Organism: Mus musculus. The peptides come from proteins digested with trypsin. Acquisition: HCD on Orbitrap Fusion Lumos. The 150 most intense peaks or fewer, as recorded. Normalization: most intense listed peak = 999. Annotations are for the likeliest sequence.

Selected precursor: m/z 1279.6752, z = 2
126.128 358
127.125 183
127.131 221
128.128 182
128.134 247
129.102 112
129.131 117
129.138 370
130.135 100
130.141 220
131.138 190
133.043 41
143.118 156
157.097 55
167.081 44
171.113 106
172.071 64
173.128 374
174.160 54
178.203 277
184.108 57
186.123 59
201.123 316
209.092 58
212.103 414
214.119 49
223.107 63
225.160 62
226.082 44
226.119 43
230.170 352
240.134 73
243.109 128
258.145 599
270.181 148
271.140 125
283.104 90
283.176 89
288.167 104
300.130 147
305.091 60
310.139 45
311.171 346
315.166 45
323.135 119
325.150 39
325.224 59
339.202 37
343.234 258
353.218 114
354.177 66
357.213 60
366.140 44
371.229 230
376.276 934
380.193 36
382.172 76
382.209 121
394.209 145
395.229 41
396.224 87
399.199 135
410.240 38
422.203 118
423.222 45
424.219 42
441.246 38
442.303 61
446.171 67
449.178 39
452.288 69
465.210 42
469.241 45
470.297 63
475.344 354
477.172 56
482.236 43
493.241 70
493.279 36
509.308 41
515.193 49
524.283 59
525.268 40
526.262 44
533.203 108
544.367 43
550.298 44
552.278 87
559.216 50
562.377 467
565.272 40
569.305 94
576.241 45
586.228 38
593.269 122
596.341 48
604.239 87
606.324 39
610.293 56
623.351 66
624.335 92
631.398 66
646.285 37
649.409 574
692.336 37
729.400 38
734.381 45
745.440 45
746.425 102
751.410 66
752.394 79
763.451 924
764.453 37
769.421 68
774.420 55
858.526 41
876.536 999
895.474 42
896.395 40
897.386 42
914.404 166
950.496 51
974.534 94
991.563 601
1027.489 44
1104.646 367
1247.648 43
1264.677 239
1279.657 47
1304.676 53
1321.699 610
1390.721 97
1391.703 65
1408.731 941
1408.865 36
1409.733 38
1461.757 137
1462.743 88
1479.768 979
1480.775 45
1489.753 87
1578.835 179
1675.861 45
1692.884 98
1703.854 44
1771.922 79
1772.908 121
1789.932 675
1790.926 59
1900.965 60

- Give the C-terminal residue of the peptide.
  K = lysine.

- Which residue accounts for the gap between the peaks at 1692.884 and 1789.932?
  Gap: 97.048 | Match: proline (P) | Residue mass: 97.053

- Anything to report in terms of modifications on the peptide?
  Yes, the following: carbamidomethylation on C15 and a TMT 6/10/11-plex tag on K23.

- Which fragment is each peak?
  376.276 y1 +K[TMT6plex] | 475.344 y2 +V | 562.377 y3 +S | 649.409 y4 +S | 763.451 y5 +N | 876.536 y6 +I | 991.563 y7 +D | 1104.646 y8 +L | 1264.677 y9 +C[Carbamidomethyl] | 1321.699 y10 +G | 1408.731 y11 +S | 1479.768 y12 +A | 1578.835 y13 +V | 1692.884 y14 +N | 1789.932 y15 +P | 895.474 y15(2+) | 201.123 b2 +TV | 258.145 b3 +G | 371.229 b4 +I | 470.297 b5 +V | 769.421 b8 +GNQ | 544.367 y3-H2O | 631.398 y4-H2O | 745.440 y5-H2O | 746.425 y5-NH3 | 858.526 y6-H2O | 974.534 y7-NH3 | 1247.648 y9-NH3 | 1304.676 y10-NH3 | 1390.721 y11-H2O | 1391.703 y11-NH3 | 1461.757 y12-H2O | 1462.743 y12-NH3 | 1675.861 y14-NH3 | 1771.922 y15-H2O | 1772.908 y15-NH3 | 1900.965 y16-NH3 | 950.496 y16-H2O(2+) | 240.134 b3-H2O | 353.218 b4-H2O | 452.288 b5-H2O | 509.308 b6-H2O | 623.351 b7-H2O | 624.335 b7-NH3 | 751.410 b8-H2O | 752.394 b8-NH3 | 173.128 a2 | 343.234 a4 | 442.303 a5 | 129.102 internal-VG-CO | 143.118 internal-GI-CO | 157.097 internal-VG | 171.113 internal-GI | 172.071 internal-GN | 184.108 internal-PN-CO | 186.123 internal-NV-CO | 212.103 internal-PN | 214.119 internal-NV | 226.119 internal-QP | 243.109 internal-NQ | 270.181 internal-VGI | 271.140 internal-VGN | 300.130 internal-GNQ | 305.091 internal-SGC[Carbamidomethyl] | 311.171 internal-PNV | 315.166 internal-INS | 382.209 internal-PNVA | 399.199 internal-VGNQ | 446.171 internal-GC[Carbamidomethyl]LD | 469.241 internal-PNVAS | 526.262 internal-PNVASG | 133.043 Imm-C(cam) | 230.170 tag ion | 126.128 reporter ion | 127.125 reporter ion | 127.131 reporter ion | 128.128 reporter ion | 128.134 reporter ion | 129.131 reporter ion | 129.138 reporter ion | 130.135 reporter ion | 130.141 reporter ion | 131.138 reporter ion | 764.453 y5 isotope | 1409.733 y11 isotope | 1480.775 y12 isotope | 1790.926 y15 isotope

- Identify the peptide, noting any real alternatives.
  1) TVGIVGNQPNVASGC[Carbamidomethyl]LDINSSVK[TMT6plex] (prob. 0.99)

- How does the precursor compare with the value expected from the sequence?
  The calculated m/z equals 1279.6759; accordingly, the error equals -0.6 ppm.

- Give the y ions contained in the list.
  y1, y2, y3, y4, y5, y6, y7, y8, y9, y10, y11, y12, y13, y14 and y15.

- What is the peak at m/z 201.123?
  The ion b2 gives the peak at m/z 201.123; it corresponds to the first 2 residues (TV), charge 1+.